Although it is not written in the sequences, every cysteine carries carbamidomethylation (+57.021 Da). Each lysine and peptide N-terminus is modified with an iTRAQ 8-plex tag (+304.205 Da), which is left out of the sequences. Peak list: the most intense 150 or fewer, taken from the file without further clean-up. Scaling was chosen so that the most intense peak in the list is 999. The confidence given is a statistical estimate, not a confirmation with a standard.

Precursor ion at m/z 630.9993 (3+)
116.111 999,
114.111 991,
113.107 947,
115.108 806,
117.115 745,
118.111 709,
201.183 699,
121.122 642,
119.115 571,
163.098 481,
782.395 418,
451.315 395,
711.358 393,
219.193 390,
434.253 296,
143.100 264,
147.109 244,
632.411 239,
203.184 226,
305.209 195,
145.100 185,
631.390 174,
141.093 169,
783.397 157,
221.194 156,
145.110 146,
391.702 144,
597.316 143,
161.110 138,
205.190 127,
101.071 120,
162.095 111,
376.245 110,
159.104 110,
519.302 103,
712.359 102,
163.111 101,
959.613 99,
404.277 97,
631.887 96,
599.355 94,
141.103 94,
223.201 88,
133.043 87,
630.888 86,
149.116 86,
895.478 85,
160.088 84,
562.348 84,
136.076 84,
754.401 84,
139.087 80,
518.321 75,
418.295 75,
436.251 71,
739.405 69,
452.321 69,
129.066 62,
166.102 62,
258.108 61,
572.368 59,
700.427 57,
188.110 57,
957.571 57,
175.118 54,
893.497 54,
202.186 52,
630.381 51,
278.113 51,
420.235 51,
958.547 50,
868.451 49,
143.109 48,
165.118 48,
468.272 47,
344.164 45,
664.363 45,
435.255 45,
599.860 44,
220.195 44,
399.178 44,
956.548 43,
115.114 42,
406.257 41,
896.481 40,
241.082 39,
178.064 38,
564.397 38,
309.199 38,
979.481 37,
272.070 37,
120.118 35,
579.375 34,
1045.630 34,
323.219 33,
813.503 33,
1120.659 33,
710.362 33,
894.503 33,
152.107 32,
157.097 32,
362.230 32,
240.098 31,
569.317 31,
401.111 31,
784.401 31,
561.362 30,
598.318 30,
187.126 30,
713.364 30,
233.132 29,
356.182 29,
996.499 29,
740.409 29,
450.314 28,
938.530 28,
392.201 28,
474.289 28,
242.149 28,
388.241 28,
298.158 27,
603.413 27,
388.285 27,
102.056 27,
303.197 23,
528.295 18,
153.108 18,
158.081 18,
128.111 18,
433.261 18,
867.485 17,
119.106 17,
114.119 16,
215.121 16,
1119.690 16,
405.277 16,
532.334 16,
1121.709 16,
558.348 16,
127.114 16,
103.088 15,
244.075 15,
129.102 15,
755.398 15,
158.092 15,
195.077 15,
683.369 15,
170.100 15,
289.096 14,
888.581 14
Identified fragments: 451.32 [y1] | 579.38 [y2] | 739.41 [y3] | 868.45 [y4] | 996.50 [y5] | 434.25 [b1] | 597.32 [b2] | 711.36 [b3] | 782.40 [b4] | 895.48 [b5] | 561.36 [y2-H2O] | 562.35 [y2-NH3] | 979.48 [y5-NH3] | 406.26 [a1] | 569.32 [a2] | 683.37 [a3] | 754.40 [a4] | 867.49 [a5] | 101.07 [immonium Q] | 102.06 [immonium E] | 133.04 [immonium C(cam)] | 136.08 [immonium Y] | 305.21 [intact tag] | 113.11 [reporter] | 114.11 [reporter] | 114.12 [reporter] | 115.11 [reporter] | 115.11 [reporter] | 116.11 [reporter] | 117.12 [reporter] | 118.11 [reporter] | 119.11 [reporter] | 119.12 [reporter] | 120.12 [reporter] | 121.12 [reporter] | 435.26 [b1 13C] | 452.32 [y1 13C] | 598.32 [b2 13C] | 712.36 [b3 13C] | 713.36 [b3 13C2] | 740.41 [y3 13C] | 755.40 [a4 13C] | 783.40 [b4 13C] | 784.40 [b4 13C2] | 896.48 [b5 13C]
Candidate peptides: {"EYNAIQECQK": "99%"}
PTMs: only the fixed ones; Calculated mass: 1889.9767 Da; Precursor error: -0.3 ppm; From protein: Small ribosomal subunit protein uS2 (rpsB, B0JTL2); Protein positions: 169-178; Species: Microcystis aeruginosa; Order not shown by the fragments: none

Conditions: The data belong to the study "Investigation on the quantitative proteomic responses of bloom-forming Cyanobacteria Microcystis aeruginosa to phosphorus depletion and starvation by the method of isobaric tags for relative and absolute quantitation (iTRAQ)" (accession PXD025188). The sample was sourced from Microcystis aeruginosa. The sample: strain: FACHB-905; material: cells; medium: BG-11 with varied phosphorus; time: 7 days; mixed conditions: phosphorus 5.4 mg/L (2 replicates), 0.054 mg/L (3 replicates), 0 mg/L (3 replicates); fraction: SCX fraction 8. Proteolysis: trypsin. Mass spectrometer: Q Exactive HF. Fragmentation method: HCD.